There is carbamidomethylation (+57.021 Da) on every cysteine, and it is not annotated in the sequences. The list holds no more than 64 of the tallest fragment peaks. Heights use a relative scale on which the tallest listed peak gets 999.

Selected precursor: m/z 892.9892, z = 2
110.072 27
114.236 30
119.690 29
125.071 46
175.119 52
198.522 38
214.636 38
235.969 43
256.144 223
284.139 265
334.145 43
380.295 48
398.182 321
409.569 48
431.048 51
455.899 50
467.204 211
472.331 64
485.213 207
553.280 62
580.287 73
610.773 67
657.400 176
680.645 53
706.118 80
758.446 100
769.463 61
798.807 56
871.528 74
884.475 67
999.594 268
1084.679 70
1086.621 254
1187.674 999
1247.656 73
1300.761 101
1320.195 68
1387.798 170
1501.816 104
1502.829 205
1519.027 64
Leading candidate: PWNSITSGALTGAVLAAR
Confidence: high
PTMs: none | Explained intensity: 72% | From protein: Mitochondrial import inner membrane translocase subunit Tim17-B (TIMM17B, O60830) | Neutral mass: 1783.964 Da | Order taken from the database: P1-W2, G8-A9, G12-A17
Fragment annotation:
- y1, 175.119
- y7, 657.400
- y8, 758.446
- y9, 871.528
- y11, 999.594
- y12, 1086.621
- y13, 1187.674
- y14, 1300.761
- y15, 1387.798
- y16, 1501.816
- b2, 284.139
- b3, 398.182
- b4, 485.213
- b4-H2O, 467.204
- b5-H2O, 580.287
- a2, 256.144
- prec-NH3 2+, 884.475

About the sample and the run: Taxonomy: Homo sapiens. Fragmentation was done with HCD.